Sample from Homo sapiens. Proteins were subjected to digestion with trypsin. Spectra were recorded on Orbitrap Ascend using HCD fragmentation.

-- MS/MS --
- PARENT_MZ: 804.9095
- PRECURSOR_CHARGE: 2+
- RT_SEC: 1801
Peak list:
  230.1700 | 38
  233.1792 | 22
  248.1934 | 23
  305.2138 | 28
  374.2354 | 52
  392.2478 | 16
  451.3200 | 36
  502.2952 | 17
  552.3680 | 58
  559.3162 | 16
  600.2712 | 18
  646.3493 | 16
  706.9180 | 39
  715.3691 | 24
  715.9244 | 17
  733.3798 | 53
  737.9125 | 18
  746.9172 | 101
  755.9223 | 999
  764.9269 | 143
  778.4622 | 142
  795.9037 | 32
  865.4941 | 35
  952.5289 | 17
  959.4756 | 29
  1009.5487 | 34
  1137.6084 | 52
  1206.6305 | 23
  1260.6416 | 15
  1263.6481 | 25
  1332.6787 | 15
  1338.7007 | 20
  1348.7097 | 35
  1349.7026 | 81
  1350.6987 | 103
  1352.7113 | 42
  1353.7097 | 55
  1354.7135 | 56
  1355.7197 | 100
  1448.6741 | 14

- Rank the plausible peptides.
  (+304.21)-S(+79.97)GAGSSPETK(+304.21)
Estimated confidence: secure, 99%

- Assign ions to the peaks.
  precursor-H3PO4 2+ = 755.9223, y4 = 778.4622, y2 = 552.3680, b6-H3PO4 = 733.3798, y9 = 1137.6084, y1 = 451.3200, y5 = 865.4941, y7 = 1009.5487, precursor-H2O 2+ = 795.9037, b8-H3PO4 = 959.4756, intact tag = 305.2138, b3 = 600.2712, b3-H3PO4 = 502.2952, y6 = 952.5289, b5-H3PO4 = 646.3493, b4-H3PO4 = 559.3162

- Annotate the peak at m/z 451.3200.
  The ion y1 gives the peak at m/z 451.3200; it corresponds to the last residue (K), charge 1+.

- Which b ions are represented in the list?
  b3.

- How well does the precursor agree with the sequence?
  Theoretical m/z 804.9099; mass error -0.5 ppm.